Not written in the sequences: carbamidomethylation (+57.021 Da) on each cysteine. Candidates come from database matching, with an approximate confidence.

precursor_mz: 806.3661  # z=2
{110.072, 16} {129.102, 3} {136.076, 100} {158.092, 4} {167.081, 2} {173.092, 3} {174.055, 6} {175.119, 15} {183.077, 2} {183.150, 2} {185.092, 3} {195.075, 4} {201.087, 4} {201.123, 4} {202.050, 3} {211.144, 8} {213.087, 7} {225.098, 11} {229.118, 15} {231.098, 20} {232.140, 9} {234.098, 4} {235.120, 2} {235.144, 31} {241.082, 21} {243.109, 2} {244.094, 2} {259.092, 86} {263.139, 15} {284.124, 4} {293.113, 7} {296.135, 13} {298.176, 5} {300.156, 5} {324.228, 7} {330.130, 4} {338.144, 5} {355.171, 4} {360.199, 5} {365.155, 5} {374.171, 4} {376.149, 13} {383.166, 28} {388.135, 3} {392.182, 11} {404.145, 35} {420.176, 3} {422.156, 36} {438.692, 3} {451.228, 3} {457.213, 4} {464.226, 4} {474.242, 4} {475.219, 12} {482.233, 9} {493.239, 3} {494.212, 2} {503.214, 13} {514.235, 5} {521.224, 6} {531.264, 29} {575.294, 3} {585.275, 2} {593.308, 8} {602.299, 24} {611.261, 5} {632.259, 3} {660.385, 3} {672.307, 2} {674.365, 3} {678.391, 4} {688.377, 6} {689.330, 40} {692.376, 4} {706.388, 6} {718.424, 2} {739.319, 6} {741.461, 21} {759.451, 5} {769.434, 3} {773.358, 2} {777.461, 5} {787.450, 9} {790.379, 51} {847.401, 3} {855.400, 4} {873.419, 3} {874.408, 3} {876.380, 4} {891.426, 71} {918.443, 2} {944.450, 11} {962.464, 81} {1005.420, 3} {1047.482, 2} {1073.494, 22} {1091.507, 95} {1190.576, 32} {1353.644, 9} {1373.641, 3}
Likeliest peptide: EEYVEATTSAGNQGR
ID confidence: near certain, 99%
Theoretical neutral mass: 1610.7172 Da
Precursor mass error: +0.3 ppm
Explained intensity: 75%
Backbone bonds with an ion: 13 of 14
Marked peaks:
136.08,Imm-Y
158.09,y1-NH3
173.09,internal AT
175.12,y1
183.08,internal EA-H2O
201.09,internal EA
201.12,internal VE-CO
229.12,internal VE
231.10,a2
232.14,y2
235.14,internal YV-CO
241.08,b2-H2O
243.11,internal NQ
259.09,b2
263.14,internal YV
293.11,internal EY
300.16,internal VEA
360.20,y3
374.17,internal EYV-H2O
392.18,internal EYV
404.15,b3-H2O
422.16,b3
457.21,y4-NH3
474.24,y4
503.21,b4-H2O
514.24,y5-NH3
521.22,b4
531.26,y5
585.28,y6-NH3
602.30,y6
632.26,b5-H2O
672.31,y7-NH3
689.33,y7
773.36,y8-NH3
790.38,y8
873.42,y9-H2O
874.41,y9-NH3
891.43,y9
944.45,y10-H2O
962.46,y10
1073.49,y11-H2O
1091.51,y11
1190.58,y12
1353.64,y13

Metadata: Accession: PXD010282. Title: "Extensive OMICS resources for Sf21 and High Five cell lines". Species listed for the study: Spodoptera frugiperda and Trichoplusia ni. Experimental condition: strain: Sf21; material: cells; extract: tryptic peptides, high pH reversed-phase prefractionated; method: MaxQuant Andromeda peak list, HCD FTMS. The proteins had been digested by trypsin. Fragments with a clear isotope pattern were recalculated as singly charged ions.